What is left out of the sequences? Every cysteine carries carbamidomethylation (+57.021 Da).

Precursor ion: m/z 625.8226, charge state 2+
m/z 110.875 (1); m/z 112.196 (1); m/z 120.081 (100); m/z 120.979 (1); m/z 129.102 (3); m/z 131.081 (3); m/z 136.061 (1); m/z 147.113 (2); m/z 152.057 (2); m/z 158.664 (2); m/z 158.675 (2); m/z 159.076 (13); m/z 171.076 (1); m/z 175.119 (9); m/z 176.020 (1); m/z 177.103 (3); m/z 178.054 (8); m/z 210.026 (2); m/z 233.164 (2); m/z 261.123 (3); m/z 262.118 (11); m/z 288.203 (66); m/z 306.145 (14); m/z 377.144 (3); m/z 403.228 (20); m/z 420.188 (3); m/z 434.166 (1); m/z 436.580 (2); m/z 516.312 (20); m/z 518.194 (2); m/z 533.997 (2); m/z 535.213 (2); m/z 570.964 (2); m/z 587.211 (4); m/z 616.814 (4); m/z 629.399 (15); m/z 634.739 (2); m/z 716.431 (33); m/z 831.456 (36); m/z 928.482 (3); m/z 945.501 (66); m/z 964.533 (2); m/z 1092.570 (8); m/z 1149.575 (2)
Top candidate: TGFNDSLLDIR
Conf.: 99%
Calculated monoisotopic mass: 1249.6303 Da; Precursor mass error: +0.3 ppm; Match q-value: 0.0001; Protein match: D-tagatose-1,6-bisphosphate aldolase subunit GatZ (gatZ, Q8X7H4); Measured neutral mass: 1249.631 Da; Residues the ladder does not order: T1-G2
Assignments:
- 175.119: y1+ +R
- 288.203: y2+ +I
- 403.228: y3+ +D
- 516.312: y4+ +L
- 629.399: y5+ +L
- 716.431: y6+ +S
- 831.456: y7+ +D
- 945.501: y8+ +N
- 1092.570: y9+ +F
- 159.076: b2+ +TG
- 306.145: b3+ +F
- 420.188: b4+ +N
- 535.213: b5+ +D
- 928.482: y8-NH3+
- 131.081: a2+
- 616.814: precursor-H2O++
- 262.118: int. FN
- 377.144: int. FND
- 434.166: int. GFND
- 120.081: imm F

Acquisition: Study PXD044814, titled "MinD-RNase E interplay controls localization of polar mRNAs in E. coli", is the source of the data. Sampled organism(s): Escherichia coli. Experimental condition: strain: chi1488 (minicell-producing); material: minicells (cell poles); extract: anti-GFP pull-down of MS2-GFP-bound RNA, on-bead tryptic digest. Proteins were subjected to digestion with trypsin. Instrument for these spectra: Q Exactive Plus. Where isotope peaks gave a fragment's charge, it was converted to its singly charged m/z.